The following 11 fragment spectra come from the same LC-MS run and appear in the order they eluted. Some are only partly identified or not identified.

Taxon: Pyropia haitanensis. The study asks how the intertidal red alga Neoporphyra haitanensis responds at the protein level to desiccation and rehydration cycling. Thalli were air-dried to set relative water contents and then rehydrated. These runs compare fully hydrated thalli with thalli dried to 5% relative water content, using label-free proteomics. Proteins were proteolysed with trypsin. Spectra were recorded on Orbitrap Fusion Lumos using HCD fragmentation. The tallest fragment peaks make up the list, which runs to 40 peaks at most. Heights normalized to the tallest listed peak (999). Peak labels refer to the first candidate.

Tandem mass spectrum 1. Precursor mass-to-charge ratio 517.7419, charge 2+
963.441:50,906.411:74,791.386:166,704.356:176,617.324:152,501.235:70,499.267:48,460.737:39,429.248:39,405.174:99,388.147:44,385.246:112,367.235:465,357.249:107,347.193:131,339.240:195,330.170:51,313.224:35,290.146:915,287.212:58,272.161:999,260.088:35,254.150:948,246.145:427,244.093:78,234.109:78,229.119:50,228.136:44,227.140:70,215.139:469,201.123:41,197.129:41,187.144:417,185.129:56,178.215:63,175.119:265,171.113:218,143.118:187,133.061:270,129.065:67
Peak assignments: y(1) +R (175.119) | y(2) +D (290.146) | y(3) +D (405.174) | y(5) +VL (617.324) | y(6) +S (704.356) | y(7) +S (791.386) | y(8) +D (906.411) | y(9) +G (963.441) | b(2) +AG (129.065) | b(3) +D (244.093) | y(3)-NH3 (388.147) | y(4)-NH3 (501.235) | int. GDS (260.088)
Top hit: AGDSSVLDDR (very strong)
Elemental formula: C40H67N13O19; Bonds covered: 8 of 9

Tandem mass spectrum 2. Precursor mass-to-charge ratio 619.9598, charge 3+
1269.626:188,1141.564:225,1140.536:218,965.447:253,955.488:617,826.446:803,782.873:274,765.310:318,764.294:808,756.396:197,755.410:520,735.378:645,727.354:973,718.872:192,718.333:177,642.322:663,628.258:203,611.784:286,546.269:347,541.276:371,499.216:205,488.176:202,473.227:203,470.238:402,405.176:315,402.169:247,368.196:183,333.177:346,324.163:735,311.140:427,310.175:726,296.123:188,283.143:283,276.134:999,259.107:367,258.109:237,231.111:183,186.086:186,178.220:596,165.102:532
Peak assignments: no ion series assigned
Top hit: unidentified

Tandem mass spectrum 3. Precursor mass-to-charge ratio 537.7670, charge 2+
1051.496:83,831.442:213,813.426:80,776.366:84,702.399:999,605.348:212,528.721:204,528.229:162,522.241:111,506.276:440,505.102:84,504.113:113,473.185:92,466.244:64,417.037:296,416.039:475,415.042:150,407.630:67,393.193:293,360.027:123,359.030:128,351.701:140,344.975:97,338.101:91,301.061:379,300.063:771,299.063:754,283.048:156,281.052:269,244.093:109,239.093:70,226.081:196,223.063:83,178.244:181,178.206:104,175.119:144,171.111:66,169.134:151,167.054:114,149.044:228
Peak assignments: y(1) +R (175.119) | y(3) +SM (393.193) | y(4) +L (506.276) | y(5) +V (605.348) | y(6) +P (702.399) | y(6)^2 (351.701) | y(7) +E (831.442) | b(2) +EN (244.093) | y(7)-H2O (813.426) | b(2)-H2O (226.081)
Top hit: ENEPVLSMR (very strong)
Elemental formula: C44H75N13O16S; Bonds covered: 6 of 8

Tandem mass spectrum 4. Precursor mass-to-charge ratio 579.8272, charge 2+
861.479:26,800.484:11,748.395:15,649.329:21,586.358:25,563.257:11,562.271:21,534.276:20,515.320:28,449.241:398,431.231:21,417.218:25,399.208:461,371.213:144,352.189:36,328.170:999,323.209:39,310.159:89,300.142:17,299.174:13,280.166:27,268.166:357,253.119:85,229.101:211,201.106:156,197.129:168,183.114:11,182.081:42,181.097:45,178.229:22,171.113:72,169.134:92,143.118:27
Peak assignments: y(5) (515.320) | y(6) +A (586.358) | y(8) +TL (800.484)
Top hit: EVETLAPASIK picked at isotope +1 (weak)

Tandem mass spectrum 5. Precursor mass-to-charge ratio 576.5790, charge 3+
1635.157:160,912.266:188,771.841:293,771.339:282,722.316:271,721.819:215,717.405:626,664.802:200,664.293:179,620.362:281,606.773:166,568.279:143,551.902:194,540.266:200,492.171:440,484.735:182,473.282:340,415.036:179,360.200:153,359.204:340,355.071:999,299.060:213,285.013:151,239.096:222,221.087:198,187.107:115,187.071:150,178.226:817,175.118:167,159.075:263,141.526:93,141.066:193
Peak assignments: y(1) +R (175.118) | y(3) +QG (360.200) | y(4) +L (473.282) | y(5) +F (620.362) | y(6) +P (717.405) | y(6)^2 (359.204) | y(11)^2 (606.773) | y(12)^2 +D (664.293) | y(14)^2 +VD (771.339) | b(2) +GE (187.071) | b(9) (912.266) | a(2) (159.075) | y(14)^2 isotope (771.841)
Top hit: GEVDDDEGGVPFLQGR plus a calcium ion in place of two protons (+37.947 Da), site not determined (strong)

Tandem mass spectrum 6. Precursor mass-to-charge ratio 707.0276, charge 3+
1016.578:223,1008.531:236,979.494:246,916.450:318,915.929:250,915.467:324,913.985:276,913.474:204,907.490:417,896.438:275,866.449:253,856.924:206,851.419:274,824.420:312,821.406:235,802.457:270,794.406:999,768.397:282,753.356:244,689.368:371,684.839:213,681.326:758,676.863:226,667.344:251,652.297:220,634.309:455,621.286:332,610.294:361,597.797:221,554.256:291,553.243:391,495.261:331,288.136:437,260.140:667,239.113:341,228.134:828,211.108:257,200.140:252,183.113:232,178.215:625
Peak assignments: y(5) (495.261) | y(6) +D (610.294) | y(7) +A (681.326) | y(8) +L (794.406) | y(9) +L (907.490) | y(10) +T (1008.531) | b(5) (554.256) | b(6) +L (667.344) | b(7) +T (768.397) | b(9) +AG (896.438) | y(4)-NH3^2 (211.108) | y(17)-NH3^2 (824.420) | b(8)-H2O (821.406) | b(10)-H2O (979.494) | b(12)-H2O^2 (597.797)
Top hit: SHE(+14.02)SVLTAGTNTLLADGGSFK (weak)

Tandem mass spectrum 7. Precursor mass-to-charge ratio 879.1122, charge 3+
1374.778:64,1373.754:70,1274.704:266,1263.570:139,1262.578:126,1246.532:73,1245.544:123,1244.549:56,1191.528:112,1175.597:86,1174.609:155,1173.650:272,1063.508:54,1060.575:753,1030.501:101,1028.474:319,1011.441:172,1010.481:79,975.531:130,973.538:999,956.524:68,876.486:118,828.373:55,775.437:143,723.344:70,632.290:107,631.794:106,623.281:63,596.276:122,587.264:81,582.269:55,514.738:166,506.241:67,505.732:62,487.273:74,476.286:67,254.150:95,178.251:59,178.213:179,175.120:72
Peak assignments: y(1) +R (175.120) | b(7) (828.373) | b(9) +AE (1028.474) | b(9)^2 (514.738) | b(10) +Y (1191.528) | b(10)^2 (596.276) | b(11) +A (1262.578) | b(11)^2 (631.794) | b(9)-NH3 (1011.441) | b(9)-H2O^2 (505.732) | b(10)-H2O^2 (587.264) | b(11)-H2O (1244.549) | b(11)-NH3 (1245.544) | b(11)-NH3^2 (623.281) | b(13)-NH3^2 (723.344) | b(11)^2 isotope (632.290)
Top hit: QWGHAFTAEYAVTLSPTGLEVSLR picked at isotope +2 (weak)

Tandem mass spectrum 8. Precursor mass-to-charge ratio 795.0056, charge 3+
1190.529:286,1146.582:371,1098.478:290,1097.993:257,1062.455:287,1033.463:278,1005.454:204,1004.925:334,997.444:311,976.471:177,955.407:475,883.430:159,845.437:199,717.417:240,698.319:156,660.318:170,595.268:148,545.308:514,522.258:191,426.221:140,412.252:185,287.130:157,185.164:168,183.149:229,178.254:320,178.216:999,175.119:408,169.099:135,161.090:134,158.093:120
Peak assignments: y(1) +R (175.119) | y(4) +AFE (522.258) | y(9) (997.444) | y(18)^2 (955.407) | y(19)^2 +V (1004.925) | y(20)^2 +D (1062.455) | y(1)-NH3 (158.093) | y(2)-NH3 (287.130) | a(2) (161.090)
Top hit: TSADVNAMLSGMGEGSAMEAFER with a sodium ion in place of a proton (+21.982 Da); the site is not settled (weak)

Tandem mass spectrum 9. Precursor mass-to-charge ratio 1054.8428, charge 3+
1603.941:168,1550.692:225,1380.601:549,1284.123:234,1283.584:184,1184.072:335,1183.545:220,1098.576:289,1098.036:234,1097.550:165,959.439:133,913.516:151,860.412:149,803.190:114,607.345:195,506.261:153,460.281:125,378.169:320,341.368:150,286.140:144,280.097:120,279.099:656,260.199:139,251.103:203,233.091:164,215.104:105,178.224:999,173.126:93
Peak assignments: y(2) +LK (260.199) | y(4) +AE (460.281) | y(5) +F (607.345) | y(20)^2 (1097.550) | b(2) +YD (279.099) | b(3) +V (378.169) | a(2) (251.103) | int. DVA (286.140)
Top hit: YDVAFSIGDGLRPGSIYDANDEAQFAELK picked at isotope +1 (weak); YDVAFSIGDGLRPGSIYDAN(+0.98)DEAQFAELK (very weak); YDVAFSIGDGLRPGSIYDANDEAQ(+0.98)FAELK (very weak)
Deamidation and a 13C precursor both add about 1 Da.

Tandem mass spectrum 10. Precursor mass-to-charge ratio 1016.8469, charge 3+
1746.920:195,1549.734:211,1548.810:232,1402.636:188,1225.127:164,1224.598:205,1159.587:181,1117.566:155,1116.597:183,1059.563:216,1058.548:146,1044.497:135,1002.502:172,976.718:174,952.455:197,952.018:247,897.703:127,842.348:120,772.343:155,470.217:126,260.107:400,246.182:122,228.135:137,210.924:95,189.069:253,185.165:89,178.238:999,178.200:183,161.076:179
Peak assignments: y(2) +VK (246.182) | y(16) (1746.920) | y(18)^2 +GV (952.018) | y(20)^2 +NV (1058.548) | y(22)^2 +SD (1159.587) | b(2) +GM (189.069) | b(3) +A (260.107) | b(20)^2 (1044.497) | a(2) (161.076)
Top hit: GMALNLESDNVGVVVFGNDRDIAEGDLVK picked at isotope +2 (strong)
Elemental formula: C130H212N36O46S; Bonds covered: 8 of 28

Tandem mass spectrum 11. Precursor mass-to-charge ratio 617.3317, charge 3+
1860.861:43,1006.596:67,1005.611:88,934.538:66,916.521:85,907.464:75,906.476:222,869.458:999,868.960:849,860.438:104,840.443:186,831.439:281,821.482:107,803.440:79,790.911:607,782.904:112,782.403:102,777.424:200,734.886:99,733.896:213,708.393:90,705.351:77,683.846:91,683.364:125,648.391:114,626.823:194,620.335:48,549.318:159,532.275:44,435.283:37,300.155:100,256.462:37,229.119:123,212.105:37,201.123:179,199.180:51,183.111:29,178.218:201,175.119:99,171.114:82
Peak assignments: y(1) +R (175.119) | y(4) +NIF (549.318) | y(5) +V (648.391) | y(6) +E (777.424) | y(10)^2 (626.823) | y(11)^2 +L (683.364) | y(12)^2 +T (733.896) | y(13)^2 +N (790.911) | y(14)^2 +V (840.443) | y(15)^2 +G (868.960) | b(2) +IG (171.114) | y(13)-NH3^2 (782.403) | y(14)-H2O^2 (831.439) | y(15)-NH3^2 (860.438) | int. EV-CO (201.123) | int. PN (212.105) | int. EV (229.119) | y(13)-NH3^2 isotope (782.904) | y(15)^2 isotope (869.458)
Top hit: IGVNTLPNIEEVNIFR with a sodium ion in place of a proton (+21.982 Da); the site is not settled (strong)